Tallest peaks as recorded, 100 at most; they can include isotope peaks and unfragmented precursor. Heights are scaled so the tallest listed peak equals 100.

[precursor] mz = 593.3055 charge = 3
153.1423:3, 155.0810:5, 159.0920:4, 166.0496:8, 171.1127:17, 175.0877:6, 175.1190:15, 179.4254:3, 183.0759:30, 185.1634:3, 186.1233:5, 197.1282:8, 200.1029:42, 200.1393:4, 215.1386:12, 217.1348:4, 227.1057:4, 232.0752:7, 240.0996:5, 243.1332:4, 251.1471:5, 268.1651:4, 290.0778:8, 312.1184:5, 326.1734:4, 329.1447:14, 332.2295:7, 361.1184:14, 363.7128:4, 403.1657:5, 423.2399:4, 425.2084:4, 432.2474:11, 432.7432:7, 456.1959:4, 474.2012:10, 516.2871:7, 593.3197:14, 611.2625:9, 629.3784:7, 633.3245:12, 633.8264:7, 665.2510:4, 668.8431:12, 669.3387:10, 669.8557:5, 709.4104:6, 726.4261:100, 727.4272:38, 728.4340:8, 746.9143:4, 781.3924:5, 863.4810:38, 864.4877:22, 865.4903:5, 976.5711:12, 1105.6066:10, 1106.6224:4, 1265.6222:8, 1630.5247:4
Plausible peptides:
1. AQEIAC(+57.02)EIHPLNNLR - 99%
Modifications: carbamidomethylation on C6
Formula: C75H124N24O24S
Explained intensity: 75%
Backbone bonds with an ion: 11 of 14
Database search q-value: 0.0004
Precursor neutral mass: 1776.895 Da
Specificity: one end was not made by the enzyme
Peak annotations:
175.1190  y1
183.0759  b2-NH3
200.1029  b2
215.1386  internal EI-CO
232.0752  internal AC(+57.02)
243.1332  internal EI
290.0778  internal C(+57.02)E
312.1184  b3-NH3
329.1447  b3
361.1184  internal AC(+57.02)E
363.7128  y6^2
403.1657  internal C(+57.02)EI
425.2084  b4-NH3
432.2474  y7^2
474.2012  internal EIAC(+57.02)
516.2871  y4
629.3784  y5
633.3245  y10^2
633.8264  y10^2 13C
668.8431  y11^2
669.3387  y11^2 13C
709.4104  y6-NH3
726.4261  y6
727.4272  y6 13C
728.4340  y6 13C2
781.3924  y13-NH3^2
863.4810  y7
864.4877  y7 13C
865.4903  y7 13C2
976.5711  y8
1105.6066  y9
1265.6222  y10

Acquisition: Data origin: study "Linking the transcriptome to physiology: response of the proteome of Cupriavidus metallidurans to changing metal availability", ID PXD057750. The sample was prepared from Cupriavidus metallidurans CH34. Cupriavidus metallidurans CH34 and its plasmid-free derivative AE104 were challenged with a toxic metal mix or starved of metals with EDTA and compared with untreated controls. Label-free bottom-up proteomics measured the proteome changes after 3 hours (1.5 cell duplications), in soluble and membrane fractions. The sample: medium: Tris-buffered mineral salt medium with sodium gluconate. enzyme=trypsin. Measured on Orbitrap Exploris 480 (HCD).